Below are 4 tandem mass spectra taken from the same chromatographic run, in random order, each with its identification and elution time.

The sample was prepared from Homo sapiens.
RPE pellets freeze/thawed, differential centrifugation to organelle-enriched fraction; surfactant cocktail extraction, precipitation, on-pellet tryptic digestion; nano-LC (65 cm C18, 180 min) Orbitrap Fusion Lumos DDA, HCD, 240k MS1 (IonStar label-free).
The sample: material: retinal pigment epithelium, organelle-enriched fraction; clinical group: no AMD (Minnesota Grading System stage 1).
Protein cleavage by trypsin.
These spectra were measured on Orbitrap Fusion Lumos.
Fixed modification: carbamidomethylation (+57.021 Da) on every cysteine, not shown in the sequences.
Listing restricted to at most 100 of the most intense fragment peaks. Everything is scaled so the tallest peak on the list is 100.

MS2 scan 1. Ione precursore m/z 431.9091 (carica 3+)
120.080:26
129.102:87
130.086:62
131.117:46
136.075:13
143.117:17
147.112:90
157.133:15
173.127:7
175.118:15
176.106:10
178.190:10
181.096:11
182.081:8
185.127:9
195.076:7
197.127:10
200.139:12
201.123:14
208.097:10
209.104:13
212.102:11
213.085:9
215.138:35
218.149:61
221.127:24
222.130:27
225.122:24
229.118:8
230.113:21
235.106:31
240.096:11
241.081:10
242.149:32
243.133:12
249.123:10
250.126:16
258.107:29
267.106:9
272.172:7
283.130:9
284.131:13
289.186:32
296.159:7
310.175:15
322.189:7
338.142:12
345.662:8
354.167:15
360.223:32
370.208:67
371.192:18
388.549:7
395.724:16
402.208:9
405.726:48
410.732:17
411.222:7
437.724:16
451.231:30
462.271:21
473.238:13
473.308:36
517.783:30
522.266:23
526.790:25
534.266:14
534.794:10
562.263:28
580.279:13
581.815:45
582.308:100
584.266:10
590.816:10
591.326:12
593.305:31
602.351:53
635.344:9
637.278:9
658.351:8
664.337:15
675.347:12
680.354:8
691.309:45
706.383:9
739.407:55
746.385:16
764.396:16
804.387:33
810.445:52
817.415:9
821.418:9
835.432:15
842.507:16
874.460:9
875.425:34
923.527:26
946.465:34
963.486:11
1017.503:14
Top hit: IQELAHELAAAK
ID confidence: 99%
Not ruled out: none
Fragment annotation: 129.10 -> y1-H2O, 130.09 -> y1-NH3, 147.11 -> y1, 157.13 -> internal LA-CO, 185.13 -> internal LA, 200.14 -> y2-H2O, 201.12 -> y2-NH3, 209.10 -> internal AH, 215.14 -> internal EL-CO, 218.15 -> y2, 225.12 -> b2-NH3, 230.11 -> internal QE-CO, 240.10 -> internal QE-H2O, 242.15 -> b2, 243.13 -> internal EL, 258.11 -> internal QE, 267.11 -> internal HE, 289.19 -> y3, 322.19 -> internal LAH, 338.14 -> internal AHE, 354.17 -> b3-NH3, 360.22 -> y4, 370.21 -> y7^2, 371.19 -> b3, 402.21 -> b7-H2O^2, 405.73 -> y8^2, 451.23 -> internal ELAH, 462.27 -> y9^2, 473.31 -> y5, 517.78 -> y10-H2O^2, 526.79 -> y10^2, 581.82 -> y11-H2O^2, 582.31 -> y11-NH3^2, 590.82 -> y11^2, 602.35 -> y6, 675.35 -> b6-NH3, 739.41 -> y7, 804.39 -> b7-NH3, 810.45 -> y8, 821.42 -> b7, 923.53 -> y9
RT: 40.5 min

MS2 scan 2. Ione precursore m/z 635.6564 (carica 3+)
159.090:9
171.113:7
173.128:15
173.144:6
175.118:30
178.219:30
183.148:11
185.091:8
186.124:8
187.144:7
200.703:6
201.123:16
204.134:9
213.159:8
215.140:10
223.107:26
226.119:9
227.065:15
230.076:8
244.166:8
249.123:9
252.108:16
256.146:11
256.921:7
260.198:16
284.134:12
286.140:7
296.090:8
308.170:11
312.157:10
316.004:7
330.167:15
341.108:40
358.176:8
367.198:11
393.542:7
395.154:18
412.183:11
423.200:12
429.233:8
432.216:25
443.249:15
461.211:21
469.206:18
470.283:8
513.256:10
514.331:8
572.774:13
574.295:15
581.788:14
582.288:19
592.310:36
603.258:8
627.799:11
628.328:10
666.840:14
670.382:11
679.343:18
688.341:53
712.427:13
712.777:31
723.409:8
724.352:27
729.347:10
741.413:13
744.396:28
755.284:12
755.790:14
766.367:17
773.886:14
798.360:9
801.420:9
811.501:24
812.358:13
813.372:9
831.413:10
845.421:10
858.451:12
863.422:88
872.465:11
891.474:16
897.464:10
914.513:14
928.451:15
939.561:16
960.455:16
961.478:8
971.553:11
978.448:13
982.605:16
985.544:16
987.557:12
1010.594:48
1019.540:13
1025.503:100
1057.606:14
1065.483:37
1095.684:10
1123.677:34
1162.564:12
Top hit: LSELVQAVSDPSSPQYGK
ID confidence: 99%
Not ruled out: none
Fragment annotation: 173.13 -> a2, 186.12 -> y2-H2O, 201.12 -> b2, 204.13 -> y2, 312.16 -> b3-H2O, 330.17 -> b3, 367.20 -> y3, 429.23 -> internal SELV, 432.22 -> y8^2, 443.25 -> b4, 592.31 -> y5, 670.38 -> b6, 679.34 -> y6, 723.41 -> b7-H2O, 741.41 -> b7, 766.37 -> y7, 845.42 -> y8-H2O, 863.42 -> y8, 960.46 -> y9-H2O, 978.45 -> y9, 1025.50 -> b10-NH3, 1065.48 -> y10
RT: 68.8 min

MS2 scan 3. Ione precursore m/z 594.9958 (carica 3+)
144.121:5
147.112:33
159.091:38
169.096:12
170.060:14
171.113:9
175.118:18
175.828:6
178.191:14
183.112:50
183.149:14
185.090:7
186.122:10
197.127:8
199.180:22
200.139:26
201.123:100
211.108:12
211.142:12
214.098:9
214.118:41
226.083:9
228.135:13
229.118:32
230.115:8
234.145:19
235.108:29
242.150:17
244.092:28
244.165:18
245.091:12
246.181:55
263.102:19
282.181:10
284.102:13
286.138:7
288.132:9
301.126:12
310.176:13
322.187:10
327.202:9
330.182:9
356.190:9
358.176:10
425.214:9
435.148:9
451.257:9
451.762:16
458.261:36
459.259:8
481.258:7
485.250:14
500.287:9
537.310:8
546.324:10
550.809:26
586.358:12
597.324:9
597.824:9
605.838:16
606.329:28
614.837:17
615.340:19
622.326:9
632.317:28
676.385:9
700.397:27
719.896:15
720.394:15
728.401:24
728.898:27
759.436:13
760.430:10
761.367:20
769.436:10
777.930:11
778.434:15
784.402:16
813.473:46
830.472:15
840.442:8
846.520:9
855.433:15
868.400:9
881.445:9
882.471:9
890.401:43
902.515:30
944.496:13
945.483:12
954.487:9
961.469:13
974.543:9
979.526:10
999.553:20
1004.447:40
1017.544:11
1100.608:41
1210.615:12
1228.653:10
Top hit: EVVNIQTWINKPDVK
ID confidence: 99%
Not ruled out: none
Fragment annotation: 147.11 -> y1, 159.09 -> W immonium, 201.12 -> a2, 211.11 -> b2-H2O, 229.12 -> b2, 246.18 -> y2, 310.18 -> b3-H2O, 327.20 -> internal VNI, 356.19 -> internal NIQ, 458.26 -> y4, 500.29 -> y8^2, 537.31 -> b5-H2O, 550.81 -> y9^2, 586.36 -> y5, 605.84 -> y10-H2O^2, 606.33 -> y10-NH3^2, 614.84 -> y10^2, 615.34 -> y10^2 M+1, 700.40 -> y6, 719.90 -> y12-NH3^2, 720.39 -> y12-NH3^2 M+1, 728.40 -> y12^2, 728.90 -> y12^2 M+1, 777.93 -> y13^2, 778.43 -> y13^2 M+1, 813.47 -> y7, 999.55 -> y8, 1100.61 -> y9, 1228.65 -> y10
Probable co-eluting peptide: WNEEFYFR, 2+, precursor 595.77. Ions: 175.12 -> y1, 301.13 -> b2, 322.19 -> y2, 485.25 -> y3, 632.32 -> y4, 890.40 -> y6, 1004.45 -> y7
RT: 82.0 min

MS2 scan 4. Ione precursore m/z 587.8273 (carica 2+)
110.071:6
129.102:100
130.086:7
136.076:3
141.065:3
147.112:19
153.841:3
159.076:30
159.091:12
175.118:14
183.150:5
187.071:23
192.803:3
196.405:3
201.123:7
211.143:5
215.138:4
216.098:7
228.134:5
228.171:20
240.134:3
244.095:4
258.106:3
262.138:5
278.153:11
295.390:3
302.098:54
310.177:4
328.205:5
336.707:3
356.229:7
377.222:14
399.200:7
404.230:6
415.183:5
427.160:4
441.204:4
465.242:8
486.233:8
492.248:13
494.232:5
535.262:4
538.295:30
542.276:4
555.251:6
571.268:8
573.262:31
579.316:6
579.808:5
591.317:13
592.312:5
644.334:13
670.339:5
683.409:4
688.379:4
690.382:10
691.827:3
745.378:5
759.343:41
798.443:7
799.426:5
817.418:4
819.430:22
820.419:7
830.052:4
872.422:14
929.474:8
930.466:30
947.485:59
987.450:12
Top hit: VKQEVVDVMK
ID confidence: 99%
Not ruled out: none
Fragment annotation: 129.10 -> y1-H2O, 130.09 -> y1-NH3, 147.11 -> y1, 211.14 -> b2-NH3, 228.17 -> b2, 278.15 -> y2, 356.23 -> b3, 377.22 -> y3, 465.24 -> y8-H2O^2, 492.25 -> y4, 538.30 -> y9^2, 579.32 -> parent-NH3^2, 591.32 -> y5, 683.41 -> b6, 690.38 -> y6, 798.44 -> b7, 819.43 -> y7, 929.47 -> y8-H2O, 930.47 -> y8-NH3, 947.49 -> y8
Probable co-eluting peptide: DADLWSSHDK, 2+, precursor 587.26. Ions: 187.07 -> b2, 262.14 -> y2, 302.10 -> b3, 399.20 -> y3, 415.18 -> b4, 486.23 -> y4, 573.26 -> y5, 759.34 -> y6, 872.42 -> y7, 987.45 -> y8
RT: 31.5 min